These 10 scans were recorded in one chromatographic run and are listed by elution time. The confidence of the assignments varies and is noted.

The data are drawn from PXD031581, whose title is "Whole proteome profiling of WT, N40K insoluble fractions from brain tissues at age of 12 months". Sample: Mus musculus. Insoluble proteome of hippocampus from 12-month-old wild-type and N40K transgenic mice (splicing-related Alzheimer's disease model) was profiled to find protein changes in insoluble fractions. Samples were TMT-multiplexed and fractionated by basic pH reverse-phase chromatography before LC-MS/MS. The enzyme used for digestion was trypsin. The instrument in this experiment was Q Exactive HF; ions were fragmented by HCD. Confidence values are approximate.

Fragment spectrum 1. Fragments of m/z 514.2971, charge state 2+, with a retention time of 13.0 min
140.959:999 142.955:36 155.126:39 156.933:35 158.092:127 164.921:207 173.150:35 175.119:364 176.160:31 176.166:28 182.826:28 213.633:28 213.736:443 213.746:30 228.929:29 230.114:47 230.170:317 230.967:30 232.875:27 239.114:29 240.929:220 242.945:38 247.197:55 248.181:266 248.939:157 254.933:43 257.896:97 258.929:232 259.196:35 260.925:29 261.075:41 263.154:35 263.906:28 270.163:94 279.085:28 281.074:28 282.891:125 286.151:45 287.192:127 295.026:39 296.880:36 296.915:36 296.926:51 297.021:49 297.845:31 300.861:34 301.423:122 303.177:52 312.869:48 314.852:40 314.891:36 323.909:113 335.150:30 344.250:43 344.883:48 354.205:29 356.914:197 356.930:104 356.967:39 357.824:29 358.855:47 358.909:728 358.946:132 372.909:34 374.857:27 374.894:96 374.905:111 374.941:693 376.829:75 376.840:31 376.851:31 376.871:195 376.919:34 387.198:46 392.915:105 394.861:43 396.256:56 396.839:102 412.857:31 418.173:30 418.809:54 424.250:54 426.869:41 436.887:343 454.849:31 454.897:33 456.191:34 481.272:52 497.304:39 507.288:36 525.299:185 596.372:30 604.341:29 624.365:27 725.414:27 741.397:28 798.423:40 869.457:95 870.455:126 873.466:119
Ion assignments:
175.119 y1+
303.177 y2+
604.341 y5+
741.397 y6+
287.192 b1+
424.250 b2+
525.299 b3+
624.365 b4+
725.414 b5+
158.092 y1-NH3+
286.151 y2-NH3+
387.198 y3-NH3+
507.288 b3-H2O+
354.205 b5-H2O++
259.196 a1+
396.256 a2+
497.304 a3+
596.372 a4+
230.170 tag ion
Interpretation: [TMT6plex]-GHTVTQR (0.90)
Modifications: a TMT 6/10/11-plex tag on the N-terminus
Monoisotopic mass: 1026.5773 Da
Share of listed intensity explained: 17%
Bonds covered: 6 of 6

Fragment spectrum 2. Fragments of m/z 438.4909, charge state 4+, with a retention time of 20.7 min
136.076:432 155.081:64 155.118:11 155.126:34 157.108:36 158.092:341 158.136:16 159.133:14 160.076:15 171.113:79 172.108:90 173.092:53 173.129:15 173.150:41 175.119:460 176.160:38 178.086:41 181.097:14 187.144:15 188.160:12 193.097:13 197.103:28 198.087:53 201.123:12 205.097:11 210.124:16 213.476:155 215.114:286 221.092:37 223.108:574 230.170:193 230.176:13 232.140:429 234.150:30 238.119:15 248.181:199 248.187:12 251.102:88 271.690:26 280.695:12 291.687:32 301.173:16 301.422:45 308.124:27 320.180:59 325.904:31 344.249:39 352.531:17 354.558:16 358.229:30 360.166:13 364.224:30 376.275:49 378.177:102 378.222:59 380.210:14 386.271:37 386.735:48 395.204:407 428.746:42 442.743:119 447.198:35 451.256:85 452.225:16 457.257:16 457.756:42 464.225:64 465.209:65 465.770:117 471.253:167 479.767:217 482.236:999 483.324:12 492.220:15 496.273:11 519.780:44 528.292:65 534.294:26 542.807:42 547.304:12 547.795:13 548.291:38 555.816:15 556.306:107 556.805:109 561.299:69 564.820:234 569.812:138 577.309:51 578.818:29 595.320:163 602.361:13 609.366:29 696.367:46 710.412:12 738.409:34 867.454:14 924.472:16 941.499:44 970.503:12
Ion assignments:
175.119 y1+
232.140 y2+
395.204 y3+
482.236 y4+
595.320 y5+
696.367 y6+
386.271 b1+
271.690 b2++
386.735 b4++
451.256 b5++
301.173 b5+++
479.767 b6++
320.180 b6+++
528.292 b7++
352.531 b7+++
578.818 b8++
157.108 y1-H2O+
158.092 y1-NH3+
215.114 y2-NH3+
378.177 y3-NH3+
464.225 y4-H2O+
465.209 y4-NH3+
577.309 y5-H2O+
378.222 b4-NH3++
442.743 b5-NH3++
941.499 b6-NH3+
471.253 b6-NH3++
519.780 b7-NH3++
569.812 b8-H2O++
155.081 int GP
173.129 int LS-CO
193.097 int YG-CO
201.123 int LS
221.092 int YG
223.108 int SY-CO
251.102 int SY
308.124 int SYG
136.076 immonium Y
230.170 tag ion
Interpretation: [TMT6plex]-RRTEEGPTLSYGR (0.99)
Modifications: a TMT 6/10/11-plex tag on the N-terminus
Monoisotopic mass: 1749.9325 Da
Share of listed intensity explained: 72%
Bonds covered: 11 of 12

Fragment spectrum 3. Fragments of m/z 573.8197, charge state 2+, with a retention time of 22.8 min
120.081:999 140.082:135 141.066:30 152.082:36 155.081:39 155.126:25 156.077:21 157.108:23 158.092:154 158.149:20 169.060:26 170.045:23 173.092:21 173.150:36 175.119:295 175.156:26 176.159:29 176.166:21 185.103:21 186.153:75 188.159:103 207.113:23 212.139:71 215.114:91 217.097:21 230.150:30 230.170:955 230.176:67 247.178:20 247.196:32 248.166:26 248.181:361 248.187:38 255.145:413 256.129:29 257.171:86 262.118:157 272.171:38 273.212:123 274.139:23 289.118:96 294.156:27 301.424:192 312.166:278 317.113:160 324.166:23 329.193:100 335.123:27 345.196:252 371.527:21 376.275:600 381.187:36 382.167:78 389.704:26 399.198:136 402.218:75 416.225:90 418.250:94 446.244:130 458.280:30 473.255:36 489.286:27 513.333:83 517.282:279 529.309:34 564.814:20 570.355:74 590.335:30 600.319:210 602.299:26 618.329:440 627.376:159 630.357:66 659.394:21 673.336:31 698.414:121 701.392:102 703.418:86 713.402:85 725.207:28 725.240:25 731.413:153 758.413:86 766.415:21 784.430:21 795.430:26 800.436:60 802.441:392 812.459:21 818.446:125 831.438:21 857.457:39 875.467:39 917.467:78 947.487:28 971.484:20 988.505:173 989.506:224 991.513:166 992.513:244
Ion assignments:
175.119 y1+
272.171 y2+
329.193 y3+
416.225 y4+
529.309 y5+
630.357 y6+
701.392 y7+
802.441 y8+
345.196 b1+
446.244 b2+
517.282 b3+
618.329 b4+
731.413 b5+
818.446 b6+
875.467 b7+
157.108 y1-H2O+
158.092 y1-NH3+
255.145 y2-NH3+
312.166 y3-NH3+
399.198 y4-NH3+
784.430 y8-H2O+
600.319 b4-H2O+
713.402 b5-H2O+
800.436 b6-H2O+
857.457 b7-H2O+
418.250 a2+
489.286 a3+
590.335 a4+
703.418 a5+
564.814 prec-H2O++
256.129 int TAT-H2O
274.139 int TAT
230.170 tag ion
Interpretation: [TMT6plex]-DTATLSGPR (0.99)
Modifications: a TMT 6/10/11-plex tag on the N-terminus
Monoisotopic mass: 1145.6243 Da
Share of listed intensity explained: 47%
Bonds covered: 8 of 8

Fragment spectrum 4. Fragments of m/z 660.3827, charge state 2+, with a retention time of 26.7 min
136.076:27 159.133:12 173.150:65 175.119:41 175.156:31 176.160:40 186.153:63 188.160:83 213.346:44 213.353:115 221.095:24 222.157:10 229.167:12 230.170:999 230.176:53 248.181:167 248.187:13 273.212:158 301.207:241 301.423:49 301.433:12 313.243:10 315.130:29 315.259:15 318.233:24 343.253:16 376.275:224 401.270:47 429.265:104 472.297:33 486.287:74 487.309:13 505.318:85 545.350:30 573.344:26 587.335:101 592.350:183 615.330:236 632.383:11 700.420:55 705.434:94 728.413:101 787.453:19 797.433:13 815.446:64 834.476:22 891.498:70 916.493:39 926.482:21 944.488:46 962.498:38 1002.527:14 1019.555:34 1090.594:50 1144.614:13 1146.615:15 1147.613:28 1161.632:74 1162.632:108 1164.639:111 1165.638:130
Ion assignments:
376.275 y1+
505.318 y2+
592.350 y3+
705.434 y4+
834.476 y5+
891.498 y6+
1019.555 y7+
301.207 b1+
429.265 b2+
486.287 b3+
615.330 b4+
728.413 b5+
815.446 b6+
944.488 b7+
487.309 y2-H2O+
1002.527 y7-NH3+
797.433 b6-H2O+
926.482 b7-H2O+
273.212 a1+
401.270 a2+
587.335 a4+
700.420 a5+
787.453 a6+
916.493 a7+
315.130 int QGE
230.170 tag ion
Interpretation: [TMT6plex]-AQGELSEK[TMT6plex] (0.99)
Modifications: a TMT 6/10/11-plex tag on the N-terminus and a TMT 6/10/11-plex tag on K8
Monoisotopic mass: 1318.7498 Da
Share of listed intensity explained: 66%
Bonds covered: 7 of 7

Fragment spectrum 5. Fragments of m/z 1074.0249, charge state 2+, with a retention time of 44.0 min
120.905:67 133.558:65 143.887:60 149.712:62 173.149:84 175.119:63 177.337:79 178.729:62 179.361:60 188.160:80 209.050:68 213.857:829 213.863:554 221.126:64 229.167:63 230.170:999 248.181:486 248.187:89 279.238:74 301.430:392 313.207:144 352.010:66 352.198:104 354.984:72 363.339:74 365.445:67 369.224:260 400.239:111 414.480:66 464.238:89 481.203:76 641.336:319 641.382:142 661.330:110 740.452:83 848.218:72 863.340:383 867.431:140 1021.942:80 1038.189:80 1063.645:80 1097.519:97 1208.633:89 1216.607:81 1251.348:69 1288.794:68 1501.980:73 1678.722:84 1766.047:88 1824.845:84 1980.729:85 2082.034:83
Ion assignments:
175.119 y1+
369.224 y3+
641.336 y6+
867.431 y8+
1097.519 y10+
464.238 b2+
352.198 y3-NH3+
400.239 b2-CH4SO+
641.382 b4-CH4SO+
740.452 b5-CH4SO+
1216.607 b9-CH4SO+
230.170 tag ion
Interpretation: [TMT6plex]-M[Oxidation]SLQVMDTEPEGQSPPR (0.85)
Modifications: a TMT 6/10/11-plex tag on the N-terminus and oxidation on M1
Monoisotopic mass: 2146.0237 Da
Share of listed intensity explained: 32%
Bonds covered: 6 of 16

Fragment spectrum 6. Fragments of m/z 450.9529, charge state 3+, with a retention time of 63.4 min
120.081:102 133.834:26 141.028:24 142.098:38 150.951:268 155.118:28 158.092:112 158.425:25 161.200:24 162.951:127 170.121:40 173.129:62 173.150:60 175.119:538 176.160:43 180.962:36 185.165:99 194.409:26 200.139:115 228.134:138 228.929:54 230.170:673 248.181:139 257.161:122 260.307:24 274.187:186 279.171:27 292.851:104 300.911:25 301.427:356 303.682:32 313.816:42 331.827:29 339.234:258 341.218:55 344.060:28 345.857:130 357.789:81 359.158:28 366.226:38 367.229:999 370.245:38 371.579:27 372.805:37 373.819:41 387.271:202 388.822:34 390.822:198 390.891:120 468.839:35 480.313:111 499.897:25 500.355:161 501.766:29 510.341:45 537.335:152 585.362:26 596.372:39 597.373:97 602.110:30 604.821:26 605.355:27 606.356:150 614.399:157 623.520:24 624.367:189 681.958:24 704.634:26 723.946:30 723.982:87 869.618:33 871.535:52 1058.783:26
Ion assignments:
175.119 y1+
274.187 y2+
387.271 y3+
500.355 y4+
614.399 y5+
871.535 y8+
367.229 b1+
480.313 b2+
537.335 b3+
624.367 b4+
158.092 y1-NH3+
257.161 y2-NH3+
370.245 y3-NH3+
597.373 y5-NH3+
606.356 b4-H2O+
303.682 b4-H2O++
339.234 a1+
596.372 a4+
200.139 int LN-CO
228.134 int LN
341.218 int LNL
230.170 tag ion
Interpretation: [TMT6plex]-HIGSLNLLVR (0.99)
Modifications: a TMT 6/10/11-plex tag on the N-terminus
Monoisotopic mass: 1349.8346 Da
Share of listed intensity explained: 60%
Bonds covered: 9 of 9

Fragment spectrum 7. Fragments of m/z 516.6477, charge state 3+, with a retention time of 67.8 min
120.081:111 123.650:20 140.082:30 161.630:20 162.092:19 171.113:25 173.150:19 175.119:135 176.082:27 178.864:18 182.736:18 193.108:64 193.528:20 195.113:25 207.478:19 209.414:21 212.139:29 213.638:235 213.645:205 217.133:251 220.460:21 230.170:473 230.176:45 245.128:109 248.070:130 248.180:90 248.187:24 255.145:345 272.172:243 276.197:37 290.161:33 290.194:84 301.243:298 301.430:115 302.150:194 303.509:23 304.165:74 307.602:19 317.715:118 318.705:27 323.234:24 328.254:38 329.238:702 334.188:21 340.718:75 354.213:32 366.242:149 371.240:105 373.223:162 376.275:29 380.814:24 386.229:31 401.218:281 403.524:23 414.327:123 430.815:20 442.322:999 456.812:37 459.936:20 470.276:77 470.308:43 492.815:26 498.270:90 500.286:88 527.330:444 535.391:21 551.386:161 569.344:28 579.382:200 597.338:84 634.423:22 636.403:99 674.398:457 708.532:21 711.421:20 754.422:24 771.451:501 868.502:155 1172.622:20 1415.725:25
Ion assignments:
175.119 y1+
272.172 y2+
371.240 y3+
470.308 y4+
527.330 y5+
674.398 y6+
771.451 y7+
386.229 y7++
868.502 y8+
329.238 b1+
442.322 b2+
579.382 b3+
290.194 b3++
340.718 b4++
255.145 y2-NH3+
354.213 y3-NH3+
754.422 y7-NH3+
301.243 a1+
414.327 a2+
551.386 a3+
195.113 int PP
217.133 int PF-CO
245.128 int PF
302.150 int PFG
304.165 int FGV
401.218 int PFGV
498.270 int PPFGV
500.286 int PFGVV
597.338 int PPFGVV
120.081 immonium F
230.170 tag ion
Interpretation: [TMT6plex]-VLHTPPFGVVPR (0.99)
Modifications: a TMT 6/10/11-plex tag on the N-terminus
Monoisotopic mass: 1546.9187 Da
Share of listed intensity explained: 75%
Bonds covered: 11 of 11

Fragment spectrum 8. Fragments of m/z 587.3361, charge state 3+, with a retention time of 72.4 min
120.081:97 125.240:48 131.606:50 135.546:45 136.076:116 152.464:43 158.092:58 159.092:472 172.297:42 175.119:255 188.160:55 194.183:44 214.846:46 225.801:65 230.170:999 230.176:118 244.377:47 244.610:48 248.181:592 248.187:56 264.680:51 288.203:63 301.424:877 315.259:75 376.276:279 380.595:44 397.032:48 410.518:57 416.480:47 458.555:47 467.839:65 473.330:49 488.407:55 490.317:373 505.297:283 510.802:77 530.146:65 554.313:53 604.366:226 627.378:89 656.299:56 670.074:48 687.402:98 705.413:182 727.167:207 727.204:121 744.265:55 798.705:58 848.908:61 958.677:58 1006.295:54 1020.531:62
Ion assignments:
376.276 y1+
490.317 y2+
627.378 y3+
505.297 b2+
604.366 b3+
705.413 b4+
1020.531 b6+
687.402 b4-H2O+
120.081 immonium F
159.092 immonium W
230.170 tag ion
Interpretation: [TMT6plex]-FQVTWELHNK[TMT6plex] (0.99)
Modifications: a TMT 6/10/11-plex tag on the N-terminus and a TMT 6/10/11-plex tag on K10
Monoisotopic mass: 1758.9823 Da
Share of listed intensity explained: 43%
Bonds covered: 7 of 9

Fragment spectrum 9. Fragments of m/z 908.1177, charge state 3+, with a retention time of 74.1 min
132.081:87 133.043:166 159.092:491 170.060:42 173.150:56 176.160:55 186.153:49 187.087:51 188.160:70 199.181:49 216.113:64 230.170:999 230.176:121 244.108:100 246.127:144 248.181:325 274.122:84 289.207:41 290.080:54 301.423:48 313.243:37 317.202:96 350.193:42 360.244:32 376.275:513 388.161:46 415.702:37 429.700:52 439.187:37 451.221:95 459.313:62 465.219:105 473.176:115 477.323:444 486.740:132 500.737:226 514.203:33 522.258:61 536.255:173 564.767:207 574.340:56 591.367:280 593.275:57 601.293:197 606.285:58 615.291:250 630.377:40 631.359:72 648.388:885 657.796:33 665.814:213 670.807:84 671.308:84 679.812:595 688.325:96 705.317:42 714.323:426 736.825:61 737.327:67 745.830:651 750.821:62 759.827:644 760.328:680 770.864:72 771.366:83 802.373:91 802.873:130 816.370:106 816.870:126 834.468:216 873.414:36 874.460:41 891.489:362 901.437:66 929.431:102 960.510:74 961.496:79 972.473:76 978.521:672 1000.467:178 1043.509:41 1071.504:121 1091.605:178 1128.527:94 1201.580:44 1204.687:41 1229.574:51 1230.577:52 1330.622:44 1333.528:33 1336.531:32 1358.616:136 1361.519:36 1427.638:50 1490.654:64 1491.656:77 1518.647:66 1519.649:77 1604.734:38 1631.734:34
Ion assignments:
376.275 y1+
1000.467 b6+
1229.574 b9+
1358.616 b10+
230.170 tag ion
1230.577 b9+ 13C
Interpretation: [TMT6plex]-MIM[Oxidation]MFTDGGEDRVQDVFEK[TMT6plex] (0.20) or [TMT6plex]-MIMM[Oxidation]FTDGGEDRVQDVFEK[TMT6plex] (0.15) or [TMT6plex]-M[Oxidation]IMMFTDGGEDRVQDVFEK[TMT6plex] (0.15) or [TMT6plex]-WSSHGESM[Oxidation]GSVTFSAEYRTK[TMT6plex] isolated at M+1 (0.05)

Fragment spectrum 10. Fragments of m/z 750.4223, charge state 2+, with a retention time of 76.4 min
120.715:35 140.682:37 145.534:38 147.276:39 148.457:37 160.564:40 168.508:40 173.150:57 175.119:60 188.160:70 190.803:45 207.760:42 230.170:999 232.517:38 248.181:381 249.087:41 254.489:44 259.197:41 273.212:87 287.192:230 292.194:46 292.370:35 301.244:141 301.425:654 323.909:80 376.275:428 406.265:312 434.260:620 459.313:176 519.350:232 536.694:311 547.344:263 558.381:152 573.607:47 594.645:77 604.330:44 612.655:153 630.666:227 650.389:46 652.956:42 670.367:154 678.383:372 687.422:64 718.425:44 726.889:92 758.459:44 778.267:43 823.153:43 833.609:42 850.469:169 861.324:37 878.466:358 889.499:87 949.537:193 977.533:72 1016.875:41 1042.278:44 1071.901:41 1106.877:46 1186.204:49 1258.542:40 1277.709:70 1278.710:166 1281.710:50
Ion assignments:
376.275 y1+
287.192 b1+
434.260 b2+
547.344 b3+
678.383 b4+
878.466 b6+
977.533 b7+
459.313 y2-CH4SO+
558.381 y3-CH4SO+
687.422 y4-CH4SO+
758.459 y5-CH4SO+
889.499 y6-CH4SO+
259.197 a1+
406.265 a2+
519.350 a3+
650.389 a4+
850.469 a6+
949.537 a7+
718.425 prec-CH4SO++
230.170 tag ion
Interpretation: [TMT6plex]-GFIMAEVM[Oxidation]K[TMT6plex] (0.99)
Modifications: a TMT 6/10/11-plex tag on the N-terminus, oxidation on M8 and a TMT 6/10/11-plex tag on K9
Monoisotopic mass: 1498.8293 Da
Share of listed intensity explained: 55%
Bonds covered: 7 of 8